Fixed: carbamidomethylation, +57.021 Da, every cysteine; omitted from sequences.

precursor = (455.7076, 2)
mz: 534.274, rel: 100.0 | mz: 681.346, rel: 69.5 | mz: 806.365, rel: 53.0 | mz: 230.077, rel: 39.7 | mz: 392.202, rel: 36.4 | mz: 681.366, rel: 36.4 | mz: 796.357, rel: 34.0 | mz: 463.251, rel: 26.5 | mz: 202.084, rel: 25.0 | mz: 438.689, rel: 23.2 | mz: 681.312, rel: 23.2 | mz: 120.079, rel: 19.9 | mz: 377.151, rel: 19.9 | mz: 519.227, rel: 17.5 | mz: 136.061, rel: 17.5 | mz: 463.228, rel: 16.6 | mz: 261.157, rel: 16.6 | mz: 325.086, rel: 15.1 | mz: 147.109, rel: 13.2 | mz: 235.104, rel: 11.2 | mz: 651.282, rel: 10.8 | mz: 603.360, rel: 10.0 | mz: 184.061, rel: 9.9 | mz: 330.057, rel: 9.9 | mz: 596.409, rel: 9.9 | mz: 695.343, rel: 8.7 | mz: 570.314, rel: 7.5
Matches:
#1 NDFAAMNK: 0.99
Formula: C38H59N11O13S; Calculated mass: 909.4015 Da; Mass error: -0.9 ppm; Matched intensity: 58%; Backbone bonds with an ion: 6 of 7; From protein: RutC family protein YoaB (yoaB, P0AEB7); Location: 71-78; Species: Escherichia coli; Neutral mass: 909.401 Da; Residues the ladder does not order: N7-K8
Fragment ions:
| m/z | ion |
|---|---|
| 261.157 | y2 |
| 392.202 | y3 |
| 463.228 | y4 |
| 534.274 | y5 |
| 681.346 | y6 |
| 796.357 | y7 |
| 230.077 | b2 |
| 377.151 | b3 |
| 519.227 | b5 |
| 202.084 | a2 |
| 120.079 | imm(F) |

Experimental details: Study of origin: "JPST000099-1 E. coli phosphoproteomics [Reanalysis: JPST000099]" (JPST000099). The analysed material came from Escherichia coli. Digested with trypsin. Measurements were performed with TripleTOF 5600 as the instrument.